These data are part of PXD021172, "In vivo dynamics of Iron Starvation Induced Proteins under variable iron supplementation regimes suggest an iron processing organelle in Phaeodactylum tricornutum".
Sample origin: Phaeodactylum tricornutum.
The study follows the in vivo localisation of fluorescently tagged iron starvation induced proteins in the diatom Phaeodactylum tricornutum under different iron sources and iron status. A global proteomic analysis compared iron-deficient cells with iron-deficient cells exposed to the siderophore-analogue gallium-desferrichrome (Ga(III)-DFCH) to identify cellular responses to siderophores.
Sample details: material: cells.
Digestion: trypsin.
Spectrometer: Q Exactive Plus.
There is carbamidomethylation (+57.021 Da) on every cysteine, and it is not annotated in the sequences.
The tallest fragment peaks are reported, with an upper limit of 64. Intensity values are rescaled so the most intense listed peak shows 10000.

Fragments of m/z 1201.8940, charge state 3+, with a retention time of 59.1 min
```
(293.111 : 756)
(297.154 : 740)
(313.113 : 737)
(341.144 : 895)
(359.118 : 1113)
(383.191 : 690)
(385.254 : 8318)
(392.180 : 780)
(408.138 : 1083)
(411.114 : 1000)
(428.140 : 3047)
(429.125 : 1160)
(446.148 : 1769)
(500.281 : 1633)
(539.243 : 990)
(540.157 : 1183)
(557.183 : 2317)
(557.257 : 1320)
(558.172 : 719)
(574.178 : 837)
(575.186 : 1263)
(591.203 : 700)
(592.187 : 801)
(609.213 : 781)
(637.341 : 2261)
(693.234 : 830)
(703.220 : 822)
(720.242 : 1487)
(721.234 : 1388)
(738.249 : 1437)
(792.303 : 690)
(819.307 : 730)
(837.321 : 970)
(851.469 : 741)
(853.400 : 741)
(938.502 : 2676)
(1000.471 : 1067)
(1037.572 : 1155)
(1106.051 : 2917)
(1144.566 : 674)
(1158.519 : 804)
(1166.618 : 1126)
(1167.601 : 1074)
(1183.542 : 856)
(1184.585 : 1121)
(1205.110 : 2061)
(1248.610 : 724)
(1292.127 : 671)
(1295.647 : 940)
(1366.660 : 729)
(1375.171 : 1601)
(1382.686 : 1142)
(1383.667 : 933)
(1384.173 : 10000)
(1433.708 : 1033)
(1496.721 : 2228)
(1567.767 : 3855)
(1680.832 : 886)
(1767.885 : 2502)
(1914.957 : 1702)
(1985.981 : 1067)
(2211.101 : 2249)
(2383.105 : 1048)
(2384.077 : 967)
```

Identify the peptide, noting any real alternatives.
ESNDEYVPSSSPTPQAFSIANSEEVSTLHDPIR (prob. 99%)

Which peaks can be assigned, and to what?
293.111 EY internal
297.154 PQA internal
313.113 b3-H2O
359.118 NDE internal
383.191 SPTP internal
385.254 y3
392.180 EYV internal
408.138 DEY internal
428.140 b4-H2O
429.125 b4-NH3
446.148 b4
500.281 y4
557.183 b5-H2O
557.257 PSSSPT internal
558.172 b5-NH3
575.186 b5
637.341 y5
720.242 b6-H2O
721.234 b6-NH3
738.249 b6
819.307 b7-H2O
837.321 b7
851.469 y7
938.502 y8
1037.572 y9
1106.051 y20++
1166.618 y10
1205.110 y22++
1248.610 y23++
1292.127 y24++
1295.647 y11
1375.171 y26-H2O++
1382.686 y12
1384.173 y26++
1433.708 y27++
1496.721 y13
1567.767 y14
1680.832 y15
1767.885 y16
1914.957 y17
1985.981 y18
2211.101 y20

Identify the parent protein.
SEA domain-containing protein (PTTT1_LOCUS18493, A0A8J9SKB2), residues 385 to 417.

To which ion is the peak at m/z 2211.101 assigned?
m/z 2211.101 is y20: the last 20 residues (PQAFSIANSEEVSTLHDPIR), charge 1+.